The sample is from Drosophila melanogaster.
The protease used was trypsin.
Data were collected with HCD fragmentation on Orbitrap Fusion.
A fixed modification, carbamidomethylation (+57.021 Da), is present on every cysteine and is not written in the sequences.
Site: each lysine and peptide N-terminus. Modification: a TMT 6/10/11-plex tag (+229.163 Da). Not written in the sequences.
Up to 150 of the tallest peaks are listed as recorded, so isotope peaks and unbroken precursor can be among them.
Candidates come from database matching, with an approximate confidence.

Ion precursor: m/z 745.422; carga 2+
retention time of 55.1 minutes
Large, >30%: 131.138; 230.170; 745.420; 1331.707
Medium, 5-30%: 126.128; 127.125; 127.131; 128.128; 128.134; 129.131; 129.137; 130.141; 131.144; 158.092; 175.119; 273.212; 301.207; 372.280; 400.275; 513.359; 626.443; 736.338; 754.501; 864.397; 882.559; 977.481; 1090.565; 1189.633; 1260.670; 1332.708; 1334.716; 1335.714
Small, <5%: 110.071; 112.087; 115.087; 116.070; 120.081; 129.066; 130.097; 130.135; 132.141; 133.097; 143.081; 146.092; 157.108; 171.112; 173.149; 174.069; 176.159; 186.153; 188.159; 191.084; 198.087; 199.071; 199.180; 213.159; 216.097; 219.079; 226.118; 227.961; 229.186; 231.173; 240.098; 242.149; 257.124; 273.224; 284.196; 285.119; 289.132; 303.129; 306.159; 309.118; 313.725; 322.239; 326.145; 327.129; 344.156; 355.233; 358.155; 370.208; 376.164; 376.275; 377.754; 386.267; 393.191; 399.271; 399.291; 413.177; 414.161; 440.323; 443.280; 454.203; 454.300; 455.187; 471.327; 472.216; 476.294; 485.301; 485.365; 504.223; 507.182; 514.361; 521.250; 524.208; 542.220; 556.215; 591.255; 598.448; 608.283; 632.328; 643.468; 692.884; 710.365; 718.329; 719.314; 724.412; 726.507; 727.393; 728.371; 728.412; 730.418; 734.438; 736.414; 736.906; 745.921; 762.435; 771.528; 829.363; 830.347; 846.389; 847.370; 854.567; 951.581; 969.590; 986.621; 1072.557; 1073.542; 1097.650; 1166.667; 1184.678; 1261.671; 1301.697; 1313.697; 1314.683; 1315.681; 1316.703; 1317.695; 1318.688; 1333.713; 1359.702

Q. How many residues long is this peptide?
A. 11 residues in total.

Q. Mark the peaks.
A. y1 (175.119), y2 (306.159), y3 (393.191), y4 (521.250), y5 (608.283), y6 (736.338), y7 (864.397), y8 (977.481), y9 (1090.565), y10 (1189.633), b1 (301.207), b2 (400.275), b3 (513.359), b4 (626.443), b5 (754.501), b6 (882.559), b7 (969.590), b8 (1097.650), b9 (1184.678), y1-18 (157.108), y1-17 (158.092), y2-17 (289.132), y3-17 (376.164), y4-17 (504.223), y5-17 (591.255), y6-18 (718.329), y6-17 (719.314), y7-18 (846.389), y7-17 (847.370), y9-18 (1072.557), y9-17 (1073.542), b7-18 (951.581), b9-18 (1166.667), a1 (273.212), a2 (372.280), a3 (485.365), a4 (598.448), a5 (726.507), a6 (854.567), p-18(2+) (736.414), p-17(2+) (736.906), p(2+) (745.420), int(SM-28) (191.084), int(QS-18) (198.087), int(VL) (213.159), int(QS) (216.097), int(SM) (219.079), int(LQ) (242.149), int(QQ) (257.124), int(SQS-18) (285.119), int(SQS) (303.129), int(QQS-18) (326.145), int(QQS) (344.156), int(LLQ) (355.233), int(LQQ) (370.208), int(VLLQ) (454.300), int(QQSQ) (472.216), Imm-R-17 (112.087), intact tag (230.170), reporter (126.128), reporter (127.125), reporter (127.131), reporter (128.128), reporter (128.134), reporter (129.131), reporter (129.137), reporter (130.135), reporter (130.141), reporter (131.138), reporter (131.144), reporter M+1 (132.141), intact tag M+1 (231.173), b3 M+1 (514.361), p(2+) M+1 (745.921)

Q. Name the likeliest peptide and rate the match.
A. AVLLQQSQSMR - 99%

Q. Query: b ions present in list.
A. b1, b2, b3, b4, b5, b6, b7, b8 and b9.

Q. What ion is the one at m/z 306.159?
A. The peak at m/z 306.159 is y2: the last 2 residues (MR), charge 1+.

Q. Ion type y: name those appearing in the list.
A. y1, y2, y3, y4, y5, y6, y7, y8, y9 and y10.

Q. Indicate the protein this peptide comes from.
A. Dilute class unconventional myosin, isoform C (didum, A1Z6Z8), residues 1248 to 1258 (other genes whose proteins hold it: 1).